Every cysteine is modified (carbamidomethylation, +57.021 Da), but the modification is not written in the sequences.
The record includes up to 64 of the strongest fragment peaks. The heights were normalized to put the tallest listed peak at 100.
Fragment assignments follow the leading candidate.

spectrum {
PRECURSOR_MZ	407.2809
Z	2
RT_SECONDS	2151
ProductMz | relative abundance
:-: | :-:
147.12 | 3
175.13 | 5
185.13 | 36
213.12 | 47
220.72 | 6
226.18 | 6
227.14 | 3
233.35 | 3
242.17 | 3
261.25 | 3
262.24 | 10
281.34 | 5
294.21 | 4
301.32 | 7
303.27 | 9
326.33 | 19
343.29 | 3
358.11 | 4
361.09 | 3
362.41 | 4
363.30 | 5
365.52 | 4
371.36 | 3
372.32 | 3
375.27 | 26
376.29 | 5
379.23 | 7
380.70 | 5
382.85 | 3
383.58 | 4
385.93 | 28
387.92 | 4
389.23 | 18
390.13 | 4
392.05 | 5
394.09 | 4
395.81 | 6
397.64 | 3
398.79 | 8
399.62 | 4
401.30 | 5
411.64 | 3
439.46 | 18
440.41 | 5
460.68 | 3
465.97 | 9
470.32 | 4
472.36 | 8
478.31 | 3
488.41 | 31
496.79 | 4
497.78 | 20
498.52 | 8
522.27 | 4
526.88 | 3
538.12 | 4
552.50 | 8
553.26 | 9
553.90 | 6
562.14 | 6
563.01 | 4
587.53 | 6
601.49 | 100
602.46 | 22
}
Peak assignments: {"175.13": "y1", "185.13": "a2", "213.12": "b2", "262.24": "y2", "326.33": "b3", "375.27": "y3", "376.29": "y3 13C", "439.46": "b4", "440.41": "b4 13C", "488.41": "y4", "552.50": "b5", "601.49": "y5", "602.46": "y5 13C"}
Putative peptide: VLLLLSR (prob. 99%)
Formula: C38H72N10O9; Precursor error: -1.4 ppm; Bonds covered: 5 of 6; Neutral mass: 812.547 Da; Order taken from the database: V1-L2

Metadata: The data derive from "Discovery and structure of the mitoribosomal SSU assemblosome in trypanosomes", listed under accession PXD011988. This sample is of Trypanosoma brucei brucei TREU927 origin. Recorded for this sample: strain: TREU927; material: affinity-purified mitoribosomal small subunit assembly intermediate. Proteins were cut into peptides with trypsin. Instrument: LTQ Orbitrap Elite. Expect fragment mass errors of up to 0.5 m/z.